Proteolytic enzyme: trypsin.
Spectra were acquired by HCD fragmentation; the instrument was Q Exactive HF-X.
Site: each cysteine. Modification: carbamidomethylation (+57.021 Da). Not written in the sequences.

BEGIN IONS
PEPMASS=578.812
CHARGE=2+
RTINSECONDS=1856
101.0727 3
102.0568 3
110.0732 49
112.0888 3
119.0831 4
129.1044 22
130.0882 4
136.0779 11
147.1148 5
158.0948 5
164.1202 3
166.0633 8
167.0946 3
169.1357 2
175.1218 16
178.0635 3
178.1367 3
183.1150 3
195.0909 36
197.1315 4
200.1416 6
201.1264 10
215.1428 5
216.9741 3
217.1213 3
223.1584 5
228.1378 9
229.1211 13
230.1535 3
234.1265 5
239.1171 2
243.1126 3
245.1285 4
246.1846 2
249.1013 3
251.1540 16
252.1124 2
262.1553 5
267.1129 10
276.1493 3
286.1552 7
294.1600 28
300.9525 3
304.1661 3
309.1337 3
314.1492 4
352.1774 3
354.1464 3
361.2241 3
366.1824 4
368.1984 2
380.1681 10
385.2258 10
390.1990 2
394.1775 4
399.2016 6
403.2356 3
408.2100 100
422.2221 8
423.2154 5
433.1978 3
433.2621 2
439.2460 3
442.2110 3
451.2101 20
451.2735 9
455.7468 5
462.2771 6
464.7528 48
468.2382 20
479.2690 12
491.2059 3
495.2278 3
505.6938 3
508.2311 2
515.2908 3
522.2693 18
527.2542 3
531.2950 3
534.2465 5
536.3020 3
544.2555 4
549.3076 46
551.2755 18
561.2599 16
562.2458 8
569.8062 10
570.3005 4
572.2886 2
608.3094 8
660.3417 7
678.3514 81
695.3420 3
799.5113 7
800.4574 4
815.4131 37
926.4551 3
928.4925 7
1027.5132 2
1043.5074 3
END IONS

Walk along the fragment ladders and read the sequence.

Charge 2+ and m/z 578.812 put the neutral mass of the precursor at 1155.609 Da.

y series, C-terminal residue first, counted from water plus a proton (19.018):
y1 175.1218: +156.1040 = R
y2 262.1553: +87.0335 = S
y3 361.2241: +99.0688 = V
y4 462.2771: +101.0530 = T
y5 549.3076: +87.0305 = S
y6 678.3514: +129.0438 = E
y7 815.4131: +137.0617 = H
y8 928.4925: +113.0794 = L/I
MH+ - last y ion: 228.12 = a gap that may be D + L/I, or E + V (this step gives no order)

The b series is read from the N-terminus and starts from a proton (1.007):
b2 229.1211: +228.1138 = a gap that may be D + L/I, or E + V (this step gives no order)
b4 479.2690: +250.1479 = a gap that may be H + L/I (this step gives no order)
b5 608.3094: +129.0404 = E
b6 695.3420: +87.0326 = S

These singly charged ions give only part of the sequence: {228.1138}LHESTVSR. Read L as L or I.

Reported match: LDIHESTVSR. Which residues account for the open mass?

228.1138 = LD (calculated 228.111)
Peptide mass: 1155.588 Da (calculated).

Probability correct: 99%
What each peak is: y1 +R 175.1218, y2 +S 262.1553, y3 +V 361.2241, y4 +T 462.2771, y5 +S 549.3076, y6 +E 678.3514, y7 +H 815.4131, y7²⁺ 408.2100, y8 +I 928.4925, y8²⁺ 464.7528, y9²⁺ +D 522.2693, b2 +LD 229.1211, b4 +IH 479.2690, b5 +E 608.3094, b6 +S 695.3420, y1-NH3 158.0948, y2-NH3 245.1285, y5-H2O 531.2950, y6-H2O 660.3417, y7-H2O²⁺ 399.2016, y8-H2O²⁺ 455.7468, a2 201.1264, a4 451.2735, prec-H2O²⁺ 569.8062, prec-NH3²⁺ 570.3005, internal IH-CO 223.1584, internal HE-CO 239.1171, internal HE-H2O 249.1013, internal IH 251.1540, internal HE 267.1129, internal HES 354.1464, internal DIH 366.1824, internal DIHE 495.2278, imm(E) 102.0568, imm(H) 110.0732, imm(R-NH3) 112.0888